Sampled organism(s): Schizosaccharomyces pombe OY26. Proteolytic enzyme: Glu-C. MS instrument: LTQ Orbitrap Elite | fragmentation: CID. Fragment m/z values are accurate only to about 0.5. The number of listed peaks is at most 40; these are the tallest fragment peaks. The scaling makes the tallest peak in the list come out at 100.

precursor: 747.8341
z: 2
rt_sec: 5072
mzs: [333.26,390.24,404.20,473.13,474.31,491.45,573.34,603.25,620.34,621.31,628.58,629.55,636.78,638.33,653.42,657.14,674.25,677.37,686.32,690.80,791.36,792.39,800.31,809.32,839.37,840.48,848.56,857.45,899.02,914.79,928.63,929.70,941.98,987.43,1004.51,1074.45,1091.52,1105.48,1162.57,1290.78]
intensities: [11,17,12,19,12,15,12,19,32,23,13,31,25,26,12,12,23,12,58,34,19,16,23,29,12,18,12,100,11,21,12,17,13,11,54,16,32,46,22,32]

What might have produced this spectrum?
NGAFTFGNGPQAQGE
Conf.: 99%

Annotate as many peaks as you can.
857.45: y9; 686.32: y7; 1004.51: y10; 1105.48: y11; 1091.52: b11; 620.34: b6-H2O; 1290.78: b13; 809.32: b8; 638.33: b6; 800.31: y8; 1162.57: b12; 791.36: b8-H2O; 840.48: y9-NH3; 390.24: b4; 1074.45: b11-NH3; 839.37: y9-H2O; 677.37: b7-H2O; 404.20: y4; 987.43: y10-NH3; 333.26: y3

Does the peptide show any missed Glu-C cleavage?
Missed sites: 0.

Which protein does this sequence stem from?
Importin subunit alpha-2 (imp1, O94374), residues 515 to 529.

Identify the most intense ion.
m/z 857.45 is assigned as y9, that is, the last 9 residues (GNGPQAQGE), charge 1+.